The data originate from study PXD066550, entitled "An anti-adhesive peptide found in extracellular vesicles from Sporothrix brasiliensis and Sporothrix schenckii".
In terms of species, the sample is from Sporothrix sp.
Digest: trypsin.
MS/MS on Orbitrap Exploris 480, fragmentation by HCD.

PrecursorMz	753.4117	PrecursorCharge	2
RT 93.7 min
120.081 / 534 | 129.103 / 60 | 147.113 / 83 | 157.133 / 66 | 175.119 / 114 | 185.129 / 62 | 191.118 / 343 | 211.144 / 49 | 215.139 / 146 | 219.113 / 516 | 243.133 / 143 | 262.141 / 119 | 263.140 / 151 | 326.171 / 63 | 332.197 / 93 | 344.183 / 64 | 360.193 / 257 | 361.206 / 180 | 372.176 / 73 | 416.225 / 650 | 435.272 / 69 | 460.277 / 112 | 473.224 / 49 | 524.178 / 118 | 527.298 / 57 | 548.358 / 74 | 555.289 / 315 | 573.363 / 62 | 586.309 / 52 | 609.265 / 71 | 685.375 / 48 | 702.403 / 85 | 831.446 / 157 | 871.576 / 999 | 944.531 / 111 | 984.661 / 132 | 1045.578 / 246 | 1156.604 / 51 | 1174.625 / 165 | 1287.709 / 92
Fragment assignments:
mz,ion
120.081,F immonium
129.103,y1-H2O
147.113,y1
157.133,int AL-CO
185.129,int AL
191.118,a2
215.139,int TL
219.113,b2
243.133,int LE
262.141,y2
332.197,b3
344.183,y3-NH3
361.206,y3
372.176,int LEE
416.225,y7(2+)
460.277,y4
473.224,int ETLE
573.363,y5
685.375,y6-NH3
702.403,y6
831.446,y7
944.531,y8
1045.578,y9
1156.604,y10-H2O
1174.625,y10
1287.709,y11
Putative peptide: FALETLEELVVDK [confident, 99%]
Theoretical neutral mass: 1504.8025 Da | Bonds covered: 11 of 12 | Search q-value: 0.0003 | Neutral mass: 1504.809 Da